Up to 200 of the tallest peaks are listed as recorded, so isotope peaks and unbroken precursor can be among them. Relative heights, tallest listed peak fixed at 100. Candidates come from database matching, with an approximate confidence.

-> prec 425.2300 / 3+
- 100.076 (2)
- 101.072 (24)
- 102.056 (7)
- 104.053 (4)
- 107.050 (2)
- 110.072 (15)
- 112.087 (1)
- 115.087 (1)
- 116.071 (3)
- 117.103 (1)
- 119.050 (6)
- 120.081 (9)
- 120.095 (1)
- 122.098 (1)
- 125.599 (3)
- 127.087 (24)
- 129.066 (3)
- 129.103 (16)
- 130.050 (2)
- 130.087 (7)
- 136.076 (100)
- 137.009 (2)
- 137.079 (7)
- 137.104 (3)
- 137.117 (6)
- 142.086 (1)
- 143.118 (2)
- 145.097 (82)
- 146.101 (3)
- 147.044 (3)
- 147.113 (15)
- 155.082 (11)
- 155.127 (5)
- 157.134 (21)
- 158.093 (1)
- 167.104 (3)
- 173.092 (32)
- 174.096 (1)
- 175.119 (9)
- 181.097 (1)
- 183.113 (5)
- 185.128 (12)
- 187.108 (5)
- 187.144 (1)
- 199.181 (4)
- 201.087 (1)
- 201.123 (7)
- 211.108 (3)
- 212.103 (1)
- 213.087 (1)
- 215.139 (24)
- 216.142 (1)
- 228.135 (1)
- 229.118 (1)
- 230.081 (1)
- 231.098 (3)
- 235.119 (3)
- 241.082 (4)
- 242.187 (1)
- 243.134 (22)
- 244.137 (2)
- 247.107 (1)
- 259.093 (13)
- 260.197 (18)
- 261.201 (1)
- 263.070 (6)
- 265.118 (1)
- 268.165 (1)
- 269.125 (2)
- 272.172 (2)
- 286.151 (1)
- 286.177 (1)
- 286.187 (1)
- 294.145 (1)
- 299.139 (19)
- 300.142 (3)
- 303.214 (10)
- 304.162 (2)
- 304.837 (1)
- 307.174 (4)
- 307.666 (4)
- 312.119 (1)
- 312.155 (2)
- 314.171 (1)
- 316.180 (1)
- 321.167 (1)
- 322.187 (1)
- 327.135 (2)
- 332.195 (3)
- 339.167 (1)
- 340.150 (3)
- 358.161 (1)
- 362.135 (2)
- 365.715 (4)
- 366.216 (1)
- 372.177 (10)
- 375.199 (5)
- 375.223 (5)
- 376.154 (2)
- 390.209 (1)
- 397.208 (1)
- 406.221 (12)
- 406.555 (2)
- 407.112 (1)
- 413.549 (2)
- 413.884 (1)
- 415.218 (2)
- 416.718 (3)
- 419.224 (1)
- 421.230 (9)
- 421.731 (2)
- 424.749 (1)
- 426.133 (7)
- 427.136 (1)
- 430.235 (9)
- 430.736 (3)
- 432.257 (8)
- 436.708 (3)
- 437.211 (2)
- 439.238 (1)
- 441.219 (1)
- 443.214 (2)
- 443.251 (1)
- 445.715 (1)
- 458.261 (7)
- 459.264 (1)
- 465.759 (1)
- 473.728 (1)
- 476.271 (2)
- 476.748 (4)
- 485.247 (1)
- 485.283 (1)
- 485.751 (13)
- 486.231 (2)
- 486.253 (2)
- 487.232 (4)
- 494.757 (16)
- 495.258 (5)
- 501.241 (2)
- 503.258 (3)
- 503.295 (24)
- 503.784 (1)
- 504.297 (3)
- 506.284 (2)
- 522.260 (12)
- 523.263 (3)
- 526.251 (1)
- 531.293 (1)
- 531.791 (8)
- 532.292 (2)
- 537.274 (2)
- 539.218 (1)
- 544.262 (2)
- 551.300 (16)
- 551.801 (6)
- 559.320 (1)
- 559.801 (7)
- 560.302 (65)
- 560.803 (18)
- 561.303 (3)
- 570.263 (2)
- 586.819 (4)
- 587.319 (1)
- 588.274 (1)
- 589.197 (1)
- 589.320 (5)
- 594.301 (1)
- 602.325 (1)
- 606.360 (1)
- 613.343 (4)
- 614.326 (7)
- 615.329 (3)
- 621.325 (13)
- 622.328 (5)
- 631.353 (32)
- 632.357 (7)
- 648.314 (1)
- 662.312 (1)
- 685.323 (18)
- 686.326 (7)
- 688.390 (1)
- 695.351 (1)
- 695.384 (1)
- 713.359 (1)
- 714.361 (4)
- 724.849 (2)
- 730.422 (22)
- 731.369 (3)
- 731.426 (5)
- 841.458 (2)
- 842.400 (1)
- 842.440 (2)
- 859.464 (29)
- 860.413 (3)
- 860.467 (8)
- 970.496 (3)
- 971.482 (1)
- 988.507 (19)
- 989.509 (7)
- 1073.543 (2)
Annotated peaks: 147.113 (y1 +K) | 303.214 (y2 +R) | 432.257 (y3 +E) | 503.295 (y4 +A) | 631.353 (y5 +Q) | 316.180 (y5(2+)) | 730.422 (y6 +V) | 365.715 (y6(2+)) | 859.464 (y7 +E) | 430.235 (y7(2+)) | 988.507 (y8 +E) | 494.757 (y8(2+)) | 551.300 (y9(2+) +I) | 586.819 (y10(2+) +A) | 173.092 (b2 +TA) | 286.177 (b3 +I) | 415.218 (b4 +E) | 544.262 (b5 +E) | 129.103 (y1-18) | 130.087 (y1-17) | 286.187 (y2-17) | 485.283 (y4-18) | 613.343 (y5-18) | 614.326 (y5-17) | 307.174 (y5-18(2+)) | 307.666 (y5-17(2+)) | 841.458 (y7-18) | 421.230 (y7-18(2+)) | 970.496 (y8-18) | 485.751 (y8-18(2+)) | 155.082 (b2-18) | 268.165 (b3-18) | 397.208 (b4-18) | 526.251 (b5-18) | 145.097 (a2) | 419.224 (precursor-18(3+)) | 314.171 (internal AIE) | 340.150 (internal EEV-18) | 358.161 (internal EEV) | 372.177 (internal IEE) | 443.214 (internal AIEE) | 485.247 (internal QAER) | 101.072 (imm Q) | 102.056 (imm E) | 112.087 (imm R-17) | 146.101 (a2 iso1) | 174.096 (b2 iso1) | 366.216 (y6(2+) iso1) | 421.731 (y7-18(2+) iso1) | 430.736 (y7(2+) iso1) | 486.253 (y8-18(2+) iso1) | 495.258 (y8(2+) iso1) | 504.297 (y4 iso1) | 551.801 (y9(2+) iso1) | 587.319 (y10(2+) iso1) | 615.329 (y5-17 iso1) | 632.357 (y5 iso1) | 731.426 (y6 iso1) | 860.467 (y7 iso1) | 989.509 (y8 iso1)
Peptide matches:
1. TAIEEVQAERK (prob. 0.99)
Mods: none | Molecular formula: C53H92N16O20 | Protein match: Prolyl 3-hydroxylase 1 (P3H1, Q32P28) | Position in protein: 570-580
Apparently also in the isolation window: RESQSVEEALK [z=3] - 260.197 (y2) | 286.151 (b2) | 501.241 (b4) | 588.274 (b5) | 589.320 (y5) | 688.390 (y6)

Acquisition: Species of origin: Homo sapiens. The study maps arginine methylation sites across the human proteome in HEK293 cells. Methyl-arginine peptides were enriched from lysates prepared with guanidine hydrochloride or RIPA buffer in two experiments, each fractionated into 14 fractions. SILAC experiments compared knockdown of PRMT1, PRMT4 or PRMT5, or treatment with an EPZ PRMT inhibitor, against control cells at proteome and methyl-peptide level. Conditions of this sample: strain: HEK293; material: cells; method: SILAC labelling; fraction: 07. Digestion: trypsin. Fragmented using HCD.